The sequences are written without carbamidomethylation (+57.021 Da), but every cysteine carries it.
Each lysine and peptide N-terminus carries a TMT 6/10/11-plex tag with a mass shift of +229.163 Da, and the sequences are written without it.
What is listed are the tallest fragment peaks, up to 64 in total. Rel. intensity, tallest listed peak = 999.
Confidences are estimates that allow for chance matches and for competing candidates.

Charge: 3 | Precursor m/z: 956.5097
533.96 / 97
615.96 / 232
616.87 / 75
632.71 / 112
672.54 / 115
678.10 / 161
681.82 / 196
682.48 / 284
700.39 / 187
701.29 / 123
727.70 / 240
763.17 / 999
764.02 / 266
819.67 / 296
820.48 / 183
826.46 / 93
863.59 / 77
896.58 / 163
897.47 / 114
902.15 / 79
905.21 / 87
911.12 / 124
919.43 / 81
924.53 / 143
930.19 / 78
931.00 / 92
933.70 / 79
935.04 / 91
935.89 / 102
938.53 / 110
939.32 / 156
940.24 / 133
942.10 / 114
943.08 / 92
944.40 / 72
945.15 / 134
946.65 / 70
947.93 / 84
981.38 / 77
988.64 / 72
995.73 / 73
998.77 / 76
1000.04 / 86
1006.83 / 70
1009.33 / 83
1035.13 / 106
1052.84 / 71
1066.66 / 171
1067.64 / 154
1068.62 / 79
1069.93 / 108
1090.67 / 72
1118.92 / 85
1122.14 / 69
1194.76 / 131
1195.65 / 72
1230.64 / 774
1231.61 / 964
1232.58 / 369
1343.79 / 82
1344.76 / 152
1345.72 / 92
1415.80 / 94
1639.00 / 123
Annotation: y9 = 1230.64 | y9++ = 615.96 | y10 +L = 1343.79 | b5 = 700.39 | b7 +PV = 896.58 | b9 +AV = 1066.66 | b10 +Q = 1194.76 | b11++ +C = 678.10 | b12++ +V = 727.70 | b13++ +A = 763.17 | b14++ +L = 819.67 | y15-H2O++ = 942.10 | b5-H2O = 682.48 | y10++ or a5 = 672.54 | b7 13C = 897.47 | b10 13C = 1195.65
Peptide call: NSVGLPVAVQCVALPWQEELCLR, 90%
Mods: only the fixed ones | Calculated mass: 2866.5036 Da | Mass error: +1.3 ppm | Explained intensity: 40% | Bond coverage: 8 of 22 | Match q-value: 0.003 | From protein: Fatty-acid amide hydrolase 1 (Faah, P97612) | Organism: Rattus norvegicus | Measured neutral mass: 2866.507 Da

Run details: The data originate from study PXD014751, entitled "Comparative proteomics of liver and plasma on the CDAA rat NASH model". The biological material was derived from Rattus norvegicus. Sample conditions: strain: Han Wistar (RjHan:WI); time: 12 weeks on diet; diet: CDAA and CSAA animals mixed in one TMT plex. Enzyme: trypsin. Instrument: Orbitrap Fusion Lumos, CID. Fragment masses are of low resolution, good to about 0.5 m/z.